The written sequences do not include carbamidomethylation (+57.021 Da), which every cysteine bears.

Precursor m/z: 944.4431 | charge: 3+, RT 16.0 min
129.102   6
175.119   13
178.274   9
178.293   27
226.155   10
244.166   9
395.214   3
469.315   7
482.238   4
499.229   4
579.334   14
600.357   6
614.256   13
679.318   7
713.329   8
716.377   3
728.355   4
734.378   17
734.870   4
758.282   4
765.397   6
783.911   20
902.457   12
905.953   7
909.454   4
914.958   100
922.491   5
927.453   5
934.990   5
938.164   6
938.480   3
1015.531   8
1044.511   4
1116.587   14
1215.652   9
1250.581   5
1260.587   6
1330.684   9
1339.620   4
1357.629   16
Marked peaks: y(1)-H2O = 129.102, y(2)-H2O = 226.155, y(2) = 244.166, y(4) = 469.315, y(5) = 600.357, y(12)^2 = 679.318, y(9) = 1044.511, y(22)-NH3^2 = 1250.581, y(11) = 1260.587, y(12)-H2O = 1339.620, y(12) = 1357.629
Top hit: QADSETKEIITEEPSEEEADMPKPK
Estimated confidence: probable, 90%
Could also be: none in contention
Modifications: none
Error: +0.3 ppm
Explained intensity: 19%
Cleavages seen: 6 of 24
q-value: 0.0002
Source protein: Nucleolar RNA helicase 2 (Ddx21, Q9JIK5)
Precursor neutral mass: 2830.307 Da

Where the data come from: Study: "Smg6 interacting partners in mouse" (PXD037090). Material from Mus musculus was analysed. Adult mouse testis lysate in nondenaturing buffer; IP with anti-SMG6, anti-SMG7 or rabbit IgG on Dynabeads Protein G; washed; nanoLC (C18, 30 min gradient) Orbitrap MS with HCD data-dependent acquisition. Sample conditions: material: chromatoid body from testis; genotype: control (Smg6 floxed, Ngn3-Cre negative); extract: DDX4 immunoprecipitation (chromatoid body isolation). The digestion used trypsin. The mass spectrometer used was LTQ Orbitrap Elite, with HCD as the fragmentation method.